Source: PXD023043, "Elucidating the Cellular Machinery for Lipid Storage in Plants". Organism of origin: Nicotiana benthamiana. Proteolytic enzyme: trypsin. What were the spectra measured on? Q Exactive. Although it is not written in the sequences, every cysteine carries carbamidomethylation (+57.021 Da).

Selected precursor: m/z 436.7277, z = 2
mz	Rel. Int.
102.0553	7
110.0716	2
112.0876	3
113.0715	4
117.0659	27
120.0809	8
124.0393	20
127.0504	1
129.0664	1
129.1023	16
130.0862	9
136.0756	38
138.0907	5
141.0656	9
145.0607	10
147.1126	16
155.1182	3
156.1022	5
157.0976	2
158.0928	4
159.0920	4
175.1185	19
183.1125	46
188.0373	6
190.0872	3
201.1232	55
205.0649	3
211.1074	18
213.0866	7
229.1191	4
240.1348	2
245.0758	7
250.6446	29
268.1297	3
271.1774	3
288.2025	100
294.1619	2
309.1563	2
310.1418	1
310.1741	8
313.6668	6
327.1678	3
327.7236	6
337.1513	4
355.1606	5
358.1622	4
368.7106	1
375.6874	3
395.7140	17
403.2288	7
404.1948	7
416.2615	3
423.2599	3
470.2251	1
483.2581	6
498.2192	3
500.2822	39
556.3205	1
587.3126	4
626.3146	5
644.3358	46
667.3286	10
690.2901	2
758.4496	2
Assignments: 175.1185 [y1], 288.2025 [y2], 403.2288 [y3], 500.2822 [y4], 250.6446 [y4^2], 587.3126 [y5], 294.1619 [y5^2], 644.3358 [y6], 229.1191 [b2], 470.2251 [b5], 158.0928 [y1-17], 271.1774 [y2-17], 483.2581 [y4-17], 313.6668 [y6-18^2], 211.1074 [b2-18], 268.1297 [b3-18], 355.1606 [b4-18], 102.0553 [a1], 201.1232 [a2], 117.0659 [GS-28 internal], 127.0504 [GS-18 internal], 129.1023 [VG-28 internal], 145.0607 [GS internal], 157.0976 [VG internal], 213.0866 [PD internal], 112.0876 [immonium R-17]
Possible sequences:
1) EVGSPDIR [99%]
Chemical formula: C36H61N11O14
Intensity explained: 60%
Backbone bonds with an ion: 6 of 7
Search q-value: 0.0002
Measured neutral mass: 871.441 Da
Stretches of unproven order: E1-V2